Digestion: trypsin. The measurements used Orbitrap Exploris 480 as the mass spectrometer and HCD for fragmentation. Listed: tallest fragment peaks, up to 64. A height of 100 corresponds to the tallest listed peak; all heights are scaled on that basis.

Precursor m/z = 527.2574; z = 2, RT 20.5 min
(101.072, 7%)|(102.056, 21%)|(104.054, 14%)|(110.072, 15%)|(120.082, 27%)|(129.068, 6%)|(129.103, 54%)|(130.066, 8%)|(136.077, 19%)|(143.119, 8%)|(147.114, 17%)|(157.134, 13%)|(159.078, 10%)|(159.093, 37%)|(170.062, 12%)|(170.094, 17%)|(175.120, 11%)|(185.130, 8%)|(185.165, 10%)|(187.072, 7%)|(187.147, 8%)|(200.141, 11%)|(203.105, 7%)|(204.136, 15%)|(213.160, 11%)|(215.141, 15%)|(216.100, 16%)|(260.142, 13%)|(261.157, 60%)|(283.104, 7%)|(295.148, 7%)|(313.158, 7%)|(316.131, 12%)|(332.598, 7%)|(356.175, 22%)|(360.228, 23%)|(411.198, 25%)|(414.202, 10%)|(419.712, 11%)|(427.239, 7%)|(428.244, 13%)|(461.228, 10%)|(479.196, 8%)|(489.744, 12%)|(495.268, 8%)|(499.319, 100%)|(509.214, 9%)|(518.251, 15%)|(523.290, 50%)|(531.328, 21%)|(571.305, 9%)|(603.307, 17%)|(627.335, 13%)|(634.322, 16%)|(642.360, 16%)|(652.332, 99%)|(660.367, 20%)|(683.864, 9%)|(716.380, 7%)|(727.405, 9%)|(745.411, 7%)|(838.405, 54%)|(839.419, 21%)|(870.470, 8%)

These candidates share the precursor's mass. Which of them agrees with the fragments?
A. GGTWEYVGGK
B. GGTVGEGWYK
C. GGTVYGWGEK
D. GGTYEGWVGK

Chosen: A (GGTWEYVGGK).

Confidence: 99%
Annotation:
- imm. E, 102.056
- y1-H2O, 129.103
- imm. Y, 136.077
- y1, 147.114
- int. GT, 159.078
- imm. W, 159.093
- y2, 204.136
- b3, 216.100
- y3, 261.157
- int. WE, 316.131
- y4, 360.228
- y7-NH3++, 411.198
- y7++, 419.712
- y8-H2O++, 461.228
- int. WEY, 479.196
- y9-H2O++, 489.744
- parent-H2O++, 518.251
- y5, 523.290
- y6-H2O, 634.322
- y6, 652.332
- y7, 838.405